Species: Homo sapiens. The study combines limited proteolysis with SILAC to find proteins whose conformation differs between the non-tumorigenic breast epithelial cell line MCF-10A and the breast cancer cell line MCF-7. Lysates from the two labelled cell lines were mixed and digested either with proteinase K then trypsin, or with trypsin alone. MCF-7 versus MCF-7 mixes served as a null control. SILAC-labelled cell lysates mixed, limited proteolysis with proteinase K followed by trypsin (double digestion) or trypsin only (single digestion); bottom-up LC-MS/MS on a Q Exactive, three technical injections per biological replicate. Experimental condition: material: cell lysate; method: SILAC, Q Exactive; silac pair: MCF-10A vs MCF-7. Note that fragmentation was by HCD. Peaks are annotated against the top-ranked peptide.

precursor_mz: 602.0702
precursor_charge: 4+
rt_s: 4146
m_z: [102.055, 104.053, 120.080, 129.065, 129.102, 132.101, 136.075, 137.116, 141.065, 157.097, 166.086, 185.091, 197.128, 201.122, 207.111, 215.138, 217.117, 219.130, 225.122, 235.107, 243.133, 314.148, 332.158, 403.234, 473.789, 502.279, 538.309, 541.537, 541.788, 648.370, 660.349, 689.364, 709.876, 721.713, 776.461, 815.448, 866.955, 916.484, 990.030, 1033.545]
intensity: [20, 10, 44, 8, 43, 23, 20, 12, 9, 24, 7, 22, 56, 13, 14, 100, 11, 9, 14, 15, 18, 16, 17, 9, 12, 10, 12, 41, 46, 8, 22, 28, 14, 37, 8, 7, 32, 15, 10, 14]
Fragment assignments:
* 132.101 = y1 +L
* 219.130 = y2 +S
* 648.370 = y6
* 776.461 = y7 +K
* 473.789 = y9++ +GL
* 538.309 = y10++ +E
* 660.349 = y12++ +DE
* 709.876 = y13++ +V
* 866.955 = y16++ +GEK
* 916.484 = y17++ +V
* 990.030 = y18++ +F
* 1033.545 = y19++ +S
* 689.364 = y19+++
* 721.713 = y20+++ +P
* 541.537 = y20++++
* 243.133 = b2 +EL
* 201.122 = y2-H2O
* 225.122 = b2-H2O
* 102.055 = a1
* 215.138 = a2
* 129.102 = int(VG-CO)
* 157.097 = int(VG)
* 185.091 = int(PS)
* 207.111 = int(SF-CO)
* 235.107 = int(SF)
* 314.148 = int(PSF-H2O)
* 332.158 = int(PSF)
* 104.053 = imm M
* 120.080 = imm F
* 541.788 = y20++++ iso1
Putative peptide: ELPSFVGEKVDEEGLKKLMGSL (99%)
Formula: C107H177N25O35S | Cleavages seen: 13 of 21 | From protein: Protein S100-A2 (S100A2, P29034) | Residues: 42-63 | Taxon: Homo sapiens | Measured neutral mass: 2404.252 Da | Stretches of unproven order: E1-L2, G7-K9, D11-E12, G14-L15, K17-G20